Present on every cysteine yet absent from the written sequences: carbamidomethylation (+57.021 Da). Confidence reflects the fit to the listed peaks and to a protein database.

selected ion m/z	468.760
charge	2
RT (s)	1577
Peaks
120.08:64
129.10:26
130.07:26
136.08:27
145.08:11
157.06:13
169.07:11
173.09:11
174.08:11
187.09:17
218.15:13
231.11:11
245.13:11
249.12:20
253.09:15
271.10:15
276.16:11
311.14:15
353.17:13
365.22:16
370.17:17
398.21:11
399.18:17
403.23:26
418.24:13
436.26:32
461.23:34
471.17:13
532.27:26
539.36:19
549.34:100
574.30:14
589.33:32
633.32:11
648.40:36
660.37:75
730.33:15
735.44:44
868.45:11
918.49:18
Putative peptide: GGSSVIAFAK, probability 99%
Modified residues: none
Chemical formula: C42H69N11O13
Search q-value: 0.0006
Protein match: Lactoylglutathione lyase (E5676_scaffold255G006420, A0A5D3CNL5)
Position in protein: 127-136
Species: Cucumis melo
Observed mass: 935.505 Da
Order taken from the database: G1-S3, A9-K10
Interpreted peaks:
- y2, 218.15
- y3, 365.22
- y4, 436.26
- y5, 549.34
- y6, 648.40
- y7, 735.44
- y1-H2O, 129.10
- y4-H2O, 418.24
- y8-NH3(2+), 403.23
- b4-H2O, 271.10
- b5-H2O, 370.17
- imm(F), 120.08

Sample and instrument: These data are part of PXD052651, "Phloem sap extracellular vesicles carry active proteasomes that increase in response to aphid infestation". Species of origin: Cucumis melo var. momordica. The sample: material: phloem sap extracellular vesicles. Proteins were cut into peptides with trypsin. Instrument: TripleTOF 5600.